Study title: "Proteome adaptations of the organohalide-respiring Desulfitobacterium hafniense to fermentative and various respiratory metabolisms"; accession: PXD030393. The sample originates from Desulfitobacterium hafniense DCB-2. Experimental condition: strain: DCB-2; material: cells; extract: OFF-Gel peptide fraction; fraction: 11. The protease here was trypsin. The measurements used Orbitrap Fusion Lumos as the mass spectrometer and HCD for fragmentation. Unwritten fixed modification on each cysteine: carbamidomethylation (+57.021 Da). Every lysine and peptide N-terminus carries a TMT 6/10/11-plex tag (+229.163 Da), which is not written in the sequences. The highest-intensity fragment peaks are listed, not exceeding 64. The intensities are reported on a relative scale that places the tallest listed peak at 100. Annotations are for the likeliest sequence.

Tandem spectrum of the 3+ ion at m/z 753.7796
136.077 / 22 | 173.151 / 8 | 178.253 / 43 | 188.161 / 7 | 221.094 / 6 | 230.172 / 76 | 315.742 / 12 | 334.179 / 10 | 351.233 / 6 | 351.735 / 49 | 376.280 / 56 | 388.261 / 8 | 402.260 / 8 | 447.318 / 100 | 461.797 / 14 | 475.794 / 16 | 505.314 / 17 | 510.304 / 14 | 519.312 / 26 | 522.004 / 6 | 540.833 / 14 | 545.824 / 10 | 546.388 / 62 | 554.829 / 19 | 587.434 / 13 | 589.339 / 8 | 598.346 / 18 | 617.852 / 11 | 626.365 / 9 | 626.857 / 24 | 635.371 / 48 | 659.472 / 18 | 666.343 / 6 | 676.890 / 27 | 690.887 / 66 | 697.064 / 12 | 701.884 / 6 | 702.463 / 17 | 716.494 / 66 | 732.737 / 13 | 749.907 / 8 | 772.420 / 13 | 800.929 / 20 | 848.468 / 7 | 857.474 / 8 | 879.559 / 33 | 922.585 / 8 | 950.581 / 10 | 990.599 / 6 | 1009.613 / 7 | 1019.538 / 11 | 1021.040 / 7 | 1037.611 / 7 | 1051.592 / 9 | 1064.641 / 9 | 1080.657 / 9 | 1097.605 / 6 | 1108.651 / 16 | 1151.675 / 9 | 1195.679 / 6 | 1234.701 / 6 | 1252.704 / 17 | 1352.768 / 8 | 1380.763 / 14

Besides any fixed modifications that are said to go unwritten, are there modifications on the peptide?
None.

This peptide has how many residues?
It contains 15 residues.

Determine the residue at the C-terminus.
Lysine (K)

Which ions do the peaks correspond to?
376.280 y1 +K, 447.318 y2 +A, 546.388 y3 +V, 659.472 y4 +L, 716.494 y5 +G, 879.559 y6 +Y, 1064.641 y8 +GQ, 1151.675 y9 +S, 587.434 b1 +K, 702.463 b2 +D, 351.735 b2++, 402.260 b3++ +T, 950.581 b4 +F, 475.794 b4++, 1037.611 b5 +S, 519.312 b5++, 1108.651 b6 +A, 554.829 b6++, 1195.679 b7 +S, 598.346 b7++, 1252.704 b8 +G, 626.857 b8++, 1380.763 b9 +Q, 690.887 b9++, 772.420 b10++ +Y, 800.929 b11++ +G, 857.474 b12++ +L, 990.599 y7-NH3, 510.304 b5-H2O++, 545.824 b6-H2O++, 589.339 b7-H2O++, 1234.701 b8-H2O, 617.852 b8-H2O++, 848.468 b12-H2O++, 922.585 a4, 1009.613 a5, 1080.657 a6, 1352.768 a9, 221.094 YG internal, 334.179 YGL internal, 136.077 immonium Y, 230.172 tag ion

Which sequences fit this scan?
KDTFSASGQYGLVAK
Confidence in the match: confident, 99%

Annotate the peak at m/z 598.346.
The peak at m/z 598.346 is b7++: the first 7 residues (KDTFSAS), charge 2+.

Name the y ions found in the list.
y1, y2, y3, y4, y5, y6, y8 and y9.

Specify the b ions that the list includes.
b1, b2, b3, b4, b5, b6, b7, b8, b9, b10, b11 and b12.